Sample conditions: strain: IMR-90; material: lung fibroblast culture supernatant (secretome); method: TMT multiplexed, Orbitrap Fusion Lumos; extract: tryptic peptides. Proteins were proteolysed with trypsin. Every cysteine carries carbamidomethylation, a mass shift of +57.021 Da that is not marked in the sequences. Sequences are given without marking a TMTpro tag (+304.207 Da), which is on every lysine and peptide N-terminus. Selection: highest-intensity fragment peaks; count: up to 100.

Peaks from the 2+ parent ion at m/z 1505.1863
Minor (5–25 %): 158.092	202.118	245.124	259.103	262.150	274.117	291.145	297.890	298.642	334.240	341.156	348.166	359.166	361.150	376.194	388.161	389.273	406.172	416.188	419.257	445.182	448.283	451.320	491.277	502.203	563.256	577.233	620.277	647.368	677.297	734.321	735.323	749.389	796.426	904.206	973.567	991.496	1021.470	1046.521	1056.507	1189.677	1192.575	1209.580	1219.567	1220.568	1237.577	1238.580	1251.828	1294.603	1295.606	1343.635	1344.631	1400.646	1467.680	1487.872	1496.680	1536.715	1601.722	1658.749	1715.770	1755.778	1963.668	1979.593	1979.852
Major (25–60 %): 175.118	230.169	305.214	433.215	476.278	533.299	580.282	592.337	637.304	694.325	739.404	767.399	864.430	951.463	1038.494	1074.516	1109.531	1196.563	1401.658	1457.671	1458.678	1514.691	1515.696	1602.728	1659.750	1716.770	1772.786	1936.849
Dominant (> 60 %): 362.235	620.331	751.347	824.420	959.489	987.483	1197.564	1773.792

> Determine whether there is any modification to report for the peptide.
No, there is none to report.

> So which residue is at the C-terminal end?
Arginine, symbol R.

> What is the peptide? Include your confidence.
GGGGSFGYSYGGGSGGGFSASSLGGGFGGGSR, firm

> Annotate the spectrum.
751.35 y9; 824.42 b7; 987.48 b8; 620.33 b5; 959.49 a8; 362.24 b1; 1038.49 y12; 1515.70 y18 isotope; 951.46 y11; 864.43 y10; 592.34 a5; 1074.52 b9; 1109.53 y13; 175.12 y1; 767.40 b6; 305.21 intact tag; 739.40 a6; 533.30 b4; 1514.69 y18; 1196.56 y14; 637.30 y7; 433.22 y5; 476.28 b3; 1659.75 y20 isotope; 694.33 y8; 1458.68 y17 isotope; 1457.67 y17; 1772.79 y22; 580.28 y6; 563.26 y6-NH3; 1056.51 b9-H2O; 416.19 y5-NH3; 419.26 b2; 1209.58 a10; 1046.52 a9; 734.32 y9-NH3; 376.19 y4; 1658.75 y20; 1344.63 y15 isotope; 1238.58 b10 isotope; 158.09 y1-NH3; 677.30 y8-NH3; 1601.72 y19; 1220.57 b10-H2O isotope; 1295.61 b11 isotope; 1715.77 y21; 245.12 y2-NH3; 1496.68 precursor-NH3++; 1294.60 b11; 262.15 y2; 1400.65 y16; 448.28 a3; 1755.78 y22-NH3; 1237.58 b10; 749.39 b6-H2O; 334.24 a1; 259.10 int(GGGS); 1343.64 y15; 359.17 y4-NH3; 796.43 a7; 1021.47 y12-NH3; 1219.57 b10-H2O; 620.28 y7-NH3

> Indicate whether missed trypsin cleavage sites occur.
Zero missed sites.

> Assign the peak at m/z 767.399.
What appears at m/z 767.399 is b6, namely the first 6 residues (GGGGSF), charge 1+.